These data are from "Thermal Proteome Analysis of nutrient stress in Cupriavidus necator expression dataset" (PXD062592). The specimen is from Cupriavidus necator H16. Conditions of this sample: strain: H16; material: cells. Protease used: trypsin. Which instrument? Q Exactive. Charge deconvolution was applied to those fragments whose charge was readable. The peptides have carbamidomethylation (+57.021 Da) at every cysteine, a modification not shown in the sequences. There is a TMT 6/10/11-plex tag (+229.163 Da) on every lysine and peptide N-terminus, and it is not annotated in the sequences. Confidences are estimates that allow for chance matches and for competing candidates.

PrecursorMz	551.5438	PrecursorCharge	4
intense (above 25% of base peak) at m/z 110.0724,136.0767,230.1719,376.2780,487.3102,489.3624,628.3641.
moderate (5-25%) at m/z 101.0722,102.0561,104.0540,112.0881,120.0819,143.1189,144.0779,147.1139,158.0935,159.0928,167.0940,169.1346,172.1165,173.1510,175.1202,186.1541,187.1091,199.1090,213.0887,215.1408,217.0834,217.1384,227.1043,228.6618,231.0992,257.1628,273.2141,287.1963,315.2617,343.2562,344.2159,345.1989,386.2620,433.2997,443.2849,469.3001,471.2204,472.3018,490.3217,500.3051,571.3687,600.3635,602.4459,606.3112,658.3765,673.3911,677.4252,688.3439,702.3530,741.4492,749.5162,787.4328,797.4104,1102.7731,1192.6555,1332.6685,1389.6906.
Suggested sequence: DIEDFRTPEGHGMLK
Match confidence: 0.99
Modified residues: only the fixed ones
Formula: C91[13C]8H157N23[15N]2O29S
Explained intensity: 39%
Source protein: GMP synthase [glutamine-hydrolyzing] (guaA, Q0KA43)
Protein positions: 119-133
Organism: Cupriavidus necator
Peak identities: immonium E 102.06, immonium M 104.05, immonium H 110.07, immonium R-NH3 112.09, immonium F 120.08, whole tag 230.17, b1+ 345.20, y1+ 376.28, y2+ 489.36, y4+ 677.43, b4+ 702.35, b9+ 1332.67, b10+ 1389.69